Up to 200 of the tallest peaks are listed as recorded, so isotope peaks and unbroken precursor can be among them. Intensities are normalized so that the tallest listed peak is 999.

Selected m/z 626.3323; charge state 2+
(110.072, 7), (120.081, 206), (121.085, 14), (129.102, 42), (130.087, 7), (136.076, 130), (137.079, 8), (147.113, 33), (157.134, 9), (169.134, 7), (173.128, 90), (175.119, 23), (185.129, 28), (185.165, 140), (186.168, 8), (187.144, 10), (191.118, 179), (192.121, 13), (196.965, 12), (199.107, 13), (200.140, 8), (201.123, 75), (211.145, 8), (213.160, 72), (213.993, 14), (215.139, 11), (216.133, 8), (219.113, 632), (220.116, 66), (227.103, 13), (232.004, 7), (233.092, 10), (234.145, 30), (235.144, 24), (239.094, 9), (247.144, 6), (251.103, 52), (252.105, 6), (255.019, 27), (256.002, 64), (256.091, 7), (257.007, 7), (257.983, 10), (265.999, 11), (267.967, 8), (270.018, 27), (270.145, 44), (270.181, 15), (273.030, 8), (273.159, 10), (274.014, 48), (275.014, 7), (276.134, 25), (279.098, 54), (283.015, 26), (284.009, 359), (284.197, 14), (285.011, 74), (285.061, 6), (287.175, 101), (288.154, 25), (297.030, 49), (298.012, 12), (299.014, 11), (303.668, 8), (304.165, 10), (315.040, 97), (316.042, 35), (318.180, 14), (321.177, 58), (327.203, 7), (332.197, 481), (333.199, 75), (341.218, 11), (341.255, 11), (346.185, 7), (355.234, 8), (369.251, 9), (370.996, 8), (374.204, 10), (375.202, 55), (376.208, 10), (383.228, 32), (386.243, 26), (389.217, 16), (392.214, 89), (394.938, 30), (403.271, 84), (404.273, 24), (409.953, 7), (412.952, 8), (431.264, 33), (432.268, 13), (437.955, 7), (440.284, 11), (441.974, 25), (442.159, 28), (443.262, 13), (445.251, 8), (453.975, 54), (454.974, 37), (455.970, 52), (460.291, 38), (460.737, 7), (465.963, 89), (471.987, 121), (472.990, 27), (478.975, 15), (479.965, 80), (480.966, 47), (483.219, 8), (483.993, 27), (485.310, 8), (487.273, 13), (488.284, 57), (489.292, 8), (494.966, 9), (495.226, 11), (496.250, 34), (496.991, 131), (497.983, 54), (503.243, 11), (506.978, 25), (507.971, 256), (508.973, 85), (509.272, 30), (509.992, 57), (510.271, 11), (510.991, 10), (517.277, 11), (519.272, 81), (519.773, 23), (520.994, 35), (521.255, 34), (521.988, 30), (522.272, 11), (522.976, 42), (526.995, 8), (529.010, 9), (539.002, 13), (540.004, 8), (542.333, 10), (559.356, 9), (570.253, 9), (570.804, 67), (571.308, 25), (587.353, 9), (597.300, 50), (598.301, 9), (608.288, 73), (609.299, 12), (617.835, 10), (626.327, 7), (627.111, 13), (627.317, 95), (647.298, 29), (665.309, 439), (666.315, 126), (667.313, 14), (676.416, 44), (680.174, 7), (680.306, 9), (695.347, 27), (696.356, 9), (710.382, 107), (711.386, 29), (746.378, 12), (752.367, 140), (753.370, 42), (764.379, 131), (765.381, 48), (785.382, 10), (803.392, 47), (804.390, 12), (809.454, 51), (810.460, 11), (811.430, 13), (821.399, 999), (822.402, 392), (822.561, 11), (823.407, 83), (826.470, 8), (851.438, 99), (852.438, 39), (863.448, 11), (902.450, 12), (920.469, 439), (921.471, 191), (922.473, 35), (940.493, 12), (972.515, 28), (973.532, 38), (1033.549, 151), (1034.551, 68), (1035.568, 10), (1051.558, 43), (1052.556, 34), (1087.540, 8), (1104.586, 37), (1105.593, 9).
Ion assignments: y1 (147.113), y2 (234.145), y3 (321.177), y4 (392.214), y5 (521.255), y6 (608.288), y7 (665.309), y8 (764.379), y9 (821.399), y10 (920.469), y10^2+ (460.737), y11 (1033.549), y11^2+ (517.277), y12 (1104.586), b2 (219.113), b3 (332.197), b4 (431.264), b5 (488.284), b6 (587.353), y1-H2O (129.102), y1-NH3 (130.087), y2-H2O (216.133), y4-H2O (374.204), y5-H2O (503.243), y7-H2O (647.298), y9-H2O (803.392), y10-H2O (902.450), b12-H2O (1087.540), a2 (191.118), a4 (403.271), a5 (460.291), a6 (559.356), AL-CO internal (157.134), AL internal (185.129), LV-CO internal (185.165), LV internal (213.160), LVG internal (270.181), ALV internal (284.197), ALVG internal (341.218), LVGV internal (369.251), imm(F) (120.081), imm(F) isotope (121.085), LV-CO internal isotope (186.168), a2 isotope (192.121), b2 isotope (220.116), b3 isotope (333.199), a4 isotope (404.273), b4 isotope (432.268), y7 isotope (666.315), y7 2nd isotope (667.313), y8 isotope (765.381), y9-H2O isotope (804.390), y9 isotope (822.402), y9 2nd isotope (823.407), y10 isotope (921.471), y10 2nd isotope (922.473), y11 isotope (1034.551), y12 isotope (1105.593)
Peptide: FALVGVGSEASSK
Est. probability: 0.99
Modifications: none
Formula: C55H90N14O19
Error: -0.5 ppm
Matched intensity: 55%
Bonds covered: 12 of 12
Source protein: Cleavage and polyadenylation specificity factor subunit 6 (CPSF6, Q16630)
Stretches of unproven order: none

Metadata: organism=Homo sapiens. Peptides were fragmented with HCD.